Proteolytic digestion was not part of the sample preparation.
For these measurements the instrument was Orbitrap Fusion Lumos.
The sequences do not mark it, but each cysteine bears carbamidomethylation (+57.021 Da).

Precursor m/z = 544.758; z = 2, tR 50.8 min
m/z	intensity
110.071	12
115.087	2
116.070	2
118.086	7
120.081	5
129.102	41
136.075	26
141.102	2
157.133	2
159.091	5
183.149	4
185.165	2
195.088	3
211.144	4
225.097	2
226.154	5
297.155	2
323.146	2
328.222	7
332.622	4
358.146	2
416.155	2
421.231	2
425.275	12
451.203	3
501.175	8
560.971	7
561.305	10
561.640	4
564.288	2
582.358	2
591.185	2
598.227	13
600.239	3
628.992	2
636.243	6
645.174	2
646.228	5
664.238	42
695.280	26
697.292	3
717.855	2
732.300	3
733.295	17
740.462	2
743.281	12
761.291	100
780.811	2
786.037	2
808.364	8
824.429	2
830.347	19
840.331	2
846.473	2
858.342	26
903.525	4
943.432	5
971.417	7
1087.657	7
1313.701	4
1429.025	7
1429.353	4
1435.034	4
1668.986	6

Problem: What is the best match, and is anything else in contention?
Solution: TM[+15.9949]HDYPPLV (0.99)

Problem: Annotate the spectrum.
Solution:
- 118.086: y1
- 328.222: y3
- 425.275: y4
- 501.175: b4
- 664.238: b5
- 332.622: b5++
- 761.291: b6
- 858.342: b7
- 971.417: b8
- 600.239: b5-CH4SO
- 646.228: b5-H2O
- 697.292: b6-CH4SO
- 743.281: b6-H2O
- 840.331: b7-H2O
- 636.243: a5
- 733.295: a6
- 830.347: a7
- 943.432: a8
- 183.149: PL-CO internal
- 211.144: PL internal
- 416.155: HDY internal
- 110.071: immonium H
- 136.075: immonium Y